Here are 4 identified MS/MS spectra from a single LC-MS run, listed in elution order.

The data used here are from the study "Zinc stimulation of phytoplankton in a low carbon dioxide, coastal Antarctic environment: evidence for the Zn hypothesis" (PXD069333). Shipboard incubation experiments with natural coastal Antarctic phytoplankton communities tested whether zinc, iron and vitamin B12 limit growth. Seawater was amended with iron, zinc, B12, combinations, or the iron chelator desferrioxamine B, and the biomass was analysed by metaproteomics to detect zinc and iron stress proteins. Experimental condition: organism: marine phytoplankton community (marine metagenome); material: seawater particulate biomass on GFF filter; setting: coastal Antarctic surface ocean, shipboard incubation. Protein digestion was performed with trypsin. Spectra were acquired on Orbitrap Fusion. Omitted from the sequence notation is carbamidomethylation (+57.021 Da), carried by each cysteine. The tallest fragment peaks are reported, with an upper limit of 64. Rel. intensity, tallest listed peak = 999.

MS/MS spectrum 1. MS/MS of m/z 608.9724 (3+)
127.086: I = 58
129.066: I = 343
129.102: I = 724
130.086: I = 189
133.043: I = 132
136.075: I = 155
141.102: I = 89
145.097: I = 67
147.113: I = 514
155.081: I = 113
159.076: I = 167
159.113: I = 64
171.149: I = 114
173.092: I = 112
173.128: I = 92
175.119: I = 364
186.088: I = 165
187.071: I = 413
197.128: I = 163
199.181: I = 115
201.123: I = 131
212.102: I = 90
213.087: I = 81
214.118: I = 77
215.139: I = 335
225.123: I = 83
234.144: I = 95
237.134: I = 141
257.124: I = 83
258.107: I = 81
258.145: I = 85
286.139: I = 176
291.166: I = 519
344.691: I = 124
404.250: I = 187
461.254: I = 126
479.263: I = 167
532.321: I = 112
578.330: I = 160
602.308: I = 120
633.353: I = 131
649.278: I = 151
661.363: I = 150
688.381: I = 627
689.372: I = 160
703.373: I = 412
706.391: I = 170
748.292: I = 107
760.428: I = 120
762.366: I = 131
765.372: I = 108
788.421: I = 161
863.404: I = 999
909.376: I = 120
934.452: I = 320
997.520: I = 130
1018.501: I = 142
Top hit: EIVHVQAGQCGNQIGSK [almost certain]
Elemental formula: C75H125N25O26S | Calculated monoisotopic mass: 1823.8948 Da | Bonds covered: 9 of 16
Annotated peaks: 129.066 internal AG; 129.102 y1-H2O; 130.086 y1-NH3; 133.043 C(cam) immonium; 147.113 y1; 186.088 internal GQ; 215.139 a2; 225.123 b2-H2O; 234.144 y2; 237.134 internal VH; 257.124 internal QAG; 258.145 y5-NH3++; 291.166 y3; 344.691 b6-H2O++; 404.250 y4; 461.254 b4-H2O; 479.263 b4; 578.330 b5; 688.381 b6-H2O; 703.373 y7; 706.391 b6; 863.404 y8

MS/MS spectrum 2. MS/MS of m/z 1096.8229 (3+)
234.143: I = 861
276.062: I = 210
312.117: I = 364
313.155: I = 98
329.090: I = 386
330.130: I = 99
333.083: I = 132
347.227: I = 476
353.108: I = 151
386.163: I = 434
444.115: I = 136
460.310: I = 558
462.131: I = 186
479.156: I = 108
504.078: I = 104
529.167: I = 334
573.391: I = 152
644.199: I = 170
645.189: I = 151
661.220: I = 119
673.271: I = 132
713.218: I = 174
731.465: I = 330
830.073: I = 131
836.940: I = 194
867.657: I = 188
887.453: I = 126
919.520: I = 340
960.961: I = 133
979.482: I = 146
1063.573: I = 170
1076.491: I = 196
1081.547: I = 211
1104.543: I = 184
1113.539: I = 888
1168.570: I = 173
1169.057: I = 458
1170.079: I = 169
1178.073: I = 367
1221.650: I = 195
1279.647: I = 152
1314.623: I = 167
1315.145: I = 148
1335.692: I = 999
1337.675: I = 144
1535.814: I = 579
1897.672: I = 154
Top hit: EAEGCDCLQGFTM[Oxidation]THSLGGGTGSGMGTLLISK [highly likely]
Elemental formula: C134H218N38O50S4 | Calculated monoisotopic mass: 3287.4567 Da | Bonds covered: 15 of 31
Annotated peaks: 234.143 y2; 276.062 internal CD; 312.117 b3-H2O; 330.130 b3; 333.083 internal GCD; 347.227 y3; 460.310 y4; 529.167 b5-H2O; 573.391 y5; 644.199 b6-H2O; 731.465 y7; 836.940 y18++; 887.453 y19++; 919.520 y9; 960.961 y20++; 1063.573 y11; 1081.547 y23-CH4SO++; 1104.543 y23-H2O++; 1113.539 y23++; 1168.570 y24-H2O++; 1169.057 y24-NH3++; 1221.650 y13; 1335.692 y15; 1535.814 y17

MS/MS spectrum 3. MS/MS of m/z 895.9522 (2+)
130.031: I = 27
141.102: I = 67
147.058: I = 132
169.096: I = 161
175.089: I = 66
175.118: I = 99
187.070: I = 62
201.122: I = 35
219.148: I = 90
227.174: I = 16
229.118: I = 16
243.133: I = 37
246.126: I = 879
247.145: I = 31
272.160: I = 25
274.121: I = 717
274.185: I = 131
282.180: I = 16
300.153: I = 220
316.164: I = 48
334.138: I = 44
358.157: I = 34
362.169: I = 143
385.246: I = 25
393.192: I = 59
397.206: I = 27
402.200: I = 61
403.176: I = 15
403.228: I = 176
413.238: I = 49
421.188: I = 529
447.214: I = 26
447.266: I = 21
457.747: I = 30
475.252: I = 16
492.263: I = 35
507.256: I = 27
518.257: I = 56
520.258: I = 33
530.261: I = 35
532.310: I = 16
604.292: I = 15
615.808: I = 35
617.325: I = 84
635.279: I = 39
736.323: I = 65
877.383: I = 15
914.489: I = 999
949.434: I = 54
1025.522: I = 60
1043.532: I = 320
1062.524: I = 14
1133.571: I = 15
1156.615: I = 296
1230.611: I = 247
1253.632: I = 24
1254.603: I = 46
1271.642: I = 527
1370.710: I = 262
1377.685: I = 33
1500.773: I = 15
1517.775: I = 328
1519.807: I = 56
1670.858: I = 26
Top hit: CLFVDLEPTVVDEVR [almost certain]
Elemental formula: C79H127N19O26S | Calculated monoisotopic mass: 1789.8920 Da | Bonds covered: 11 of 14
Annotated peaks: 175.118 y1; 201.122 internal TV; 229.118 internal DL; 243.133 internal LE; 246.126 a2; 274.121 b2; 274.185 y2; 358.157 internal DLE; 362.169 internal FVD; 393.192 a3; 403.176 b3-H2O; 403.228 y3; 421.188 b3; 457.747 y8++; 475.252 internal LFVD; 492.263 a4; 518.257 y4; 520.258 b4; 617.325 y5; 635.279 b5; 914.489 y8; 1025.522 y9-H2O; 1043.532 y9; 1156.615 y10; 1253.632 y11-H2O; 1271.642 y11; 1370.710 y12; 1517.775 y13

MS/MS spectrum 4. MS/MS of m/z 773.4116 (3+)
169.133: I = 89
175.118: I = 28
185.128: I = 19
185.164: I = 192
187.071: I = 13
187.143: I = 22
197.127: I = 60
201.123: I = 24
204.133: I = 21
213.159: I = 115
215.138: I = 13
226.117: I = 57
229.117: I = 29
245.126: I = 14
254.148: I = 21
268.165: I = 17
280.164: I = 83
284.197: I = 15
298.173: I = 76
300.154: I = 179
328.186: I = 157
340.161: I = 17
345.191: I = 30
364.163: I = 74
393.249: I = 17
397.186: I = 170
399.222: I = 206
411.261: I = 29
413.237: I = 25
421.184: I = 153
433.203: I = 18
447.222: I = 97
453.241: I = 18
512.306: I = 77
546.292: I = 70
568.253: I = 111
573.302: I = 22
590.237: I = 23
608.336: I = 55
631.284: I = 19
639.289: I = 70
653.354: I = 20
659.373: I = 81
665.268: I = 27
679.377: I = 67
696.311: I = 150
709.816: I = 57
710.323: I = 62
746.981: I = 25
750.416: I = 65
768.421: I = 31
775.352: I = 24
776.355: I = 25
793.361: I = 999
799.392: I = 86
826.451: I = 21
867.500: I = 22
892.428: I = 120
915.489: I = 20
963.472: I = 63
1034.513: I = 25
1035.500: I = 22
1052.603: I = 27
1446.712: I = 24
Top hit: VIDALFPVTLGGTAAVPGAFGCGK [almost certain]
Elemental formula: C106H168N26O30S | Calculated monoisotopic mass: 2317.2140 Da | Bonds covered: 15 of 23
Annotated peaks: 169.133 internal PV-CO; 185.128 internal AL; 185.164 a2; 187.071 internal DA; 187.143 internal TL-CO; 197.127 internal PV; 201.123 internal VT; 204.133 y2; 213.159 b2; 215.138 internal TL; 226.117 internal PGA; 229.117 internal ID; 245.126 internal FP; 254.148 internal VPG; 268.165 internal AVP; 280.164 internal PVT-H2O; 298.173 internal PVT; 300.154 internal IDA; 328.186 b3; 364.163 y3; 397.186 y8++; 399.222 b4; 411.261 internal PVTL; 413.237 internal IDAL; 421.184 y4; 447.222 internal DALF; 512.306 b5; 568.253 y5; 590.237 internal PGAFGC; 639.289 y6; 659.373 b6; 696.311 y7; 793.361 y8; 892.428 y9; 963.472 y10; 1034.513 y11; 1446.712 y16-NH3